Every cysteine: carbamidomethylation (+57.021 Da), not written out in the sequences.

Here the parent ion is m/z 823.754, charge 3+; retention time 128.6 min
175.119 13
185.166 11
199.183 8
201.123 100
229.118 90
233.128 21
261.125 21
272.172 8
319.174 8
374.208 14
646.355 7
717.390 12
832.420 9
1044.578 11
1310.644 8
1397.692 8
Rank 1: DLVPYLIEESHEVIDAVEVGSR
Match confidence: 0.90
Chemical formula: C109H173N27O38 | Monoisotopic mass: 2468.2435 Da | Matched intensity: 92% | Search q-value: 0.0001 | Measured neutral mass: 2468.240 Da | Stretches of unproven order: D1-L2, V3-E9, H11-E12, V13-I14, V17-V19, G20-S21
Fragment ions: 175.119 -> y1, 201.123 -> a2, 229.118 -> b2, 233.128 -> PY-CO internal, 261.125 -> PY internal, 319.174 -> y3, 374.208 -> PYL internal, 646.355 -> y6, 717.390 -> y7, 832.420 -> y8, 1044.578 -> y10, 1310.644 -> y12, 1397.692 -> y13

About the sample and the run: Source species: Microbacterium sp. Conditions of this sample: strain: HG3. Protease for the digest: trypsin. The instrument in this experiment was Q Exactive HF.